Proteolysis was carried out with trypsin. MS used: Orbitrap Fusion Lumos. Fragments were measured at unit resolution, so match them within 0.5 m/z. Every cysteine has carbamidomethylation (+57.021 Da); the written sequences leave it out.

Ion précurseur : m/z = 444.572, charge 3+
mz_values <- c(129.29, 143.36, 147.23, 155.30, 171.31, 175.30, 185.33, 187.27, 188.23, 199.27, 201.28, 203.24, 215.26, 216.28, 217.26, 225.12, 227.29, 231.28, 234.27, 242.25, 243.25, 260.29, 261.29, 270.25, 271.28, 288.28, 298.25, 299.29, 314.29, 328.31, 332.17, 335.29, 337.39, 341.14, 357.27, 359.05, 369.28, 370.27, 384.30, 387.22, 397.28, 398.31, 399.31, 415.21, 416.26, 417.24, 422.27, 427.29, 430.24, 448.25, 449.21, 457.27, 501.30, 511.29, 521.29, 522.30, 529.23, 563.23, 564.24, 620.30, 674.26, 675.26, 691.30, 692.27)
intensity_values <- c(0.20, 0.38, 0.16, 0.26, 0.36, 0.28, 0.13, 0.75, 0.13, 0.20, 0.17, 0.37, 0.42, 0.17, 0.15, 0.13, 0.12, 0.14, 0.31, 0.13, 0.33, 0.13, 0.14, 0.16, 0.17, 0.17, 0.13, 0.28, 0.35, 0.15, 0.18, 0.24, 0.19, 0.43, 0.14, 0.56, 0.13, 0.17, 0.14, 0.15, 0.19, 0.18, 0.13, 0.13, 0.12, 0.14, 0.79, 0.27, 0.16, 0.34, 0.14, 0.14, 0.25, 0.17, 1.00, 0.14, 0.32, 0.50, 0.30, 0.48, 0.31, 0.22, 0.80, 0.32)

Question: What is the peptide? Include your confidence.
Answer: TIIEALQDCLR [99%]

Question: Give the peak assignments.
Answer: 215.26 [b2] | 270.25 [y2-H2O] | 288.28 [y2] | 328.31 [b3] | 430.24 [y3-H2O] | 448.25 [y3] | 449.21 [y3 M+1] | 457.27 [b4] | 563.23 [y4] | 691.30 [y5] | 692.27 [y5 M+1]

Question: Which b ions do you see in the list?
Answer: b2, b3 and b4.

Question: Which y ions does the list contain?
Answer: y2, y3, y4 and y5.

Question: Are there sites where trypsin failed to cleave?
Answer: None.